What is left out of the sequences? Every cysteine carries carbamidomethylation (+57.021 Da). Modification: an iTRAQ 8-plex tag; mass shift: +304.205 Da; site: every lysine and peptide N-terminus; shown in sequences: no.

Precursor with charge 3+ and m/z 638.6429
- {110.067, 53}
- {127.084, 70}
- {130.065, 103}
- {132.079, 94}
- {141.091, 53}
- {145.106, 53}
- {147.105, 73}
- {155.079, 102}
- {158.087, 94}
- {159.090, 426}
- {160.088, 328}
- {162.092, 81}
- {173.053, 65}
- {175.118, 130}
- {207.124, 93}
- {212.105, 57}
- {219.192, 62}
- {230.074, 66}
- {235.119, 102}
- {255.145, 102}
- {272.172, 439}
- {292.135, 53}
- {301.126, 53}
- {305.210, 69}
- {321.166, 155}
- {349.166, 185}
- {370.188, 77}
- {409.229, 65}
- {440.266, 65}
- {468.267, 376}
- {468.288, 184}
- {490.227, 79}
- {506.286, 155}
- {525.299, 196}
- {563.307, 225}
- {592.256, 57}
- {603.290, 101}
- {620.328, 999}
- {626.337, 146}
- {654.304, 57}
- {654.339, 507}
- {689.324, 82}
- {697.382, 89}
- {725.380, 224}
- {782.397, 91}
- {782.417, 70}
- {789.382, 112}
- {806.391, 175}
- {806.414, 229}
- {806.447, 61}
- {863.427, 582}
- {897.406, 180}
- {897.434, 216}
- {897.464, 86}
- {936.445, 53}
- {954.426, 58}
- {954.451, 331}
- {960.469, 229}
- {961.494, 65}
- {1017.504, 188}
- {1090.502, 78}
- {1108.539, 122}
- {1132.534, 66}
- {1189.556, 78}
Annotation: 175.118 (y1), 272.172 (y2), 409.229 (y3), 506.286 (y4), 563.307 (y5), 620.328 (y6), 806.414 (y7), 863.427 (y8), 960.469 (y9), 1017.504 (y10), 1132.534 (y11), 1189.556 (y12), 525.299 (b2), 654.339 (b3), 725.380 (b4), 782.397 (b5), 897.434 (b6), 954.451 (b7), 1108.539 (b9), 255.145 (y2-NH3), 603.290 (y6-NH3), 789.382 (y7-NH3), 936.445 (b7-H2O), 1090.502 (b9-H2O), 626.337 (a3), 697.382 (a4), 207.124 (int(PH-CO)), 212.105 (int(GPG)), 235.119 (int(PH)), 159.090 (imm(W))
Proposed peptide: YGEAGDGPGWGGPHPR, 0.99
Mods: only the fixed ones; Molecular formula: C78[13C]7H120N25[15N]O25; Theoretical neutral mass: 1912.9123 Da; Error: -2.8 ppm; Bond coverage: 14 of 15; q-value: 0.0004; From protein: Valine--tRNA ligase (Vars1, Q9Z1Q9); Species: Mus musculus; Residues the ladder does not order: Y1-G2

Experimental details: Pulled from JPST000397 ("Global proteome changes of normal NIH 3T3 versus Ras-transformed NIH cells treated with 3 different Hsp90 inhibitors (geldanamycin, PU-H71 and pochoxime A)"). The sample is from Mus musculus. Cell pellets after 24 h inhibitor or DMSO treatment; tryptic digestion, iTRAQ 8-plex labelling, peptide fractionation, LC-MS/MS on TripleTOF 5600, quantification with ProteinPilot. Experimental condition: material: cultured fibroblast cells; time: 24 h treatment; medium: DMEM with 10% fetal bovine serum; mixed in run: normal NIH-3T3 and Ras-transformed NIH-3T3 cells treated with vehicle (DMSO), geldanamycin, PU-H71 or pochoxime A. The proteins underwent trypsin digestion. Instrument: TripleTOF 5600.